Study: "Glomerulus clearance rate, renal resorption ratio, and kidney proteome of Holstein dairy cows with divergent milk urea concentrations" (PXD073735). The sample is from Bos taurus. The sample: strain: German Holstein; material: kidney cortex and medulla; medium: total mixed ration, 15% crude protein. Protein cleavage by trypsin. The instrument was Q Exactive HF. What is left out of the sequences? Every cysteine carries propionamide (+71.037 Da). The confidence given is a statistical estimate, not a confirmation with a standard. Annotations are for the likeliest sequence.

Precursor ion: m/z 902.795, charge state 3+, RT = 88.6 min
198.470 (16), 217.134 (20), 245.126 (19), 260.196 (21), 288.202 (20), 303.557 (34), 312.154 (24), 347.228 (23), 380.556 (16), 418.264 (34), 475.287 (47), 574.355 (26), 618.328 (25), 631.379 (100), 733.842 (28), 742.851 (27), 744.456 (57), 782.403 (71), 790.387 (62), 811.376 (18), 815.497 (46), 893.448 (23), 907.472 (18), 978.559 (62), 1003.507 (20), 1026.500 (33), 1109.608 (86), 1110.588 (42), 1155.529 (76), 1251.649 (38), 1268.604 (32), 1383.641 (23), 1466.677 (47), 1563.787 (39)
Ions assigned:
| m/z | ion |
|---|---|
| 217.13 | a2 |
| 245.13 | b2 |
| 260.20 | y2 |
| 347.23 | y3 |
| 418.26 | y4 |
| 475.29 | y5 |
| 574.36 | y6 |
| 618.33 | b5 |
| 631.38 | y7 |
| 744.46 | y8 |
| 815.50 | y9 |
| 978.56 | y10 |
| 1026.50 | b9 |
| 1109.61 | y11 |
| 1155.53 | b10 |
| 1268.60 | b11 |
| 1383.64 | b12 |
| 1466.68 | b13-H2O |
Likeliest peptide: FPPLYSSYAELDTIMYALGVGASIK [high, 99%]
Chemical formula: C127H192N26O37S
Calculated monoisotopic mass: 2705.3662 Da
Intensity explained: 61%
Bonds covered: 16 of 24
Precursor neutral mass: 2705.363 Da